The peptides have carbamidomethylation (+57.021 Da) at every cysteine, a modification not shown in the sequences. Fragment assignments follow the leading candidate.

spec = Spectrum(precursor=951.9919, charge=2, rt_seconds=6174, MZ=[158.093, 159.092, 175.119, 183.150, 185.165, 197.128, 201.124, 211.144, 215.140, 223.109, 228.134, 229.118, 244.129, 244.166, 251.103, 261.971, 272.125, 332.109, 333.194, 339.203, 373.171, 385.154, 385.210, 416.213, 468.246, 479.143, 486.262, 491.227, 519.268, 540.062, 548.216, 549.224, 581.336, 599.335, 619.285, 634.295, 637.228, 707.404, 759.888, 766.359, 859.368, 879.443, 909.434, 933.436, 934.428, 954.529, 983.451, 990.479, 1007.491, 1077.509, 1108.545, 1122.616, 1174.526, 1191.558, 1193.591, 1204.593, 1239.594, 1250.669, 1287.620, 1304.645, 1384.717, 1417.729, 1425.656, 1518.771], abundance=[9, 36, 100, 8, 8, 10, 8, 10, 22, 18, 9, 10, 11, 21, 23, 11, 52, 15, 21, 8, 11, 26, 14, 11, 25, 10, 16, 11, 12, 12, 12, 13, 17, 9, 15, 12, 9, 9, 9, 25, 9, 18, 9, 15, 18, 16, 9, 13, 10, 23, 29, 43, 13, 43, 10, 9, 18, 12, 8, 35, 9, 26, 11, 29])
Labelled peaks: 159.09 [Imm-W], 244.13 [a3], 272.13 [b3], 333.19 [y2], 385.21 [b4], 468.25 [b5-H2O], 486.26 [b5], 519.27 [y3], 581.34 [b6-H2O], 599.34 [b6], 634.30 [y4], 759.89 [y12++], 990.48 [y7], 1077.51 [y8], 1174.53 [y9-NH3], 1191.56 [y9], 1287.62 [y10-NH3], 1304.65 [y10], 1384.72 [b13], 1417.73 [y11], 1518.77 [y12]
Candidate: GDVLTLLNSNNKDWWK
Estimated probability: 99%
Modifications: none | Backbone bonds with an ion: 10 of 15 | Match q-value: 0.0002 | Neutral mass: 1901.969 Da | Stretches of unproven order: G1-V3, N10-K12, W15-K16

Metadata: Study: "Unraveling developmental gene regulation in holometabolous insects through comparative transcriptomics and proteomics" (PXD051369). The material is from Bombyx mori. Conditions of this sample: material: whole animal; time: pupa, day 3 post-pupation; stage: pupa. The digestion used trypsin. Acquisition details: instrument Orbitrap Exploris 480, fragmentation HCD.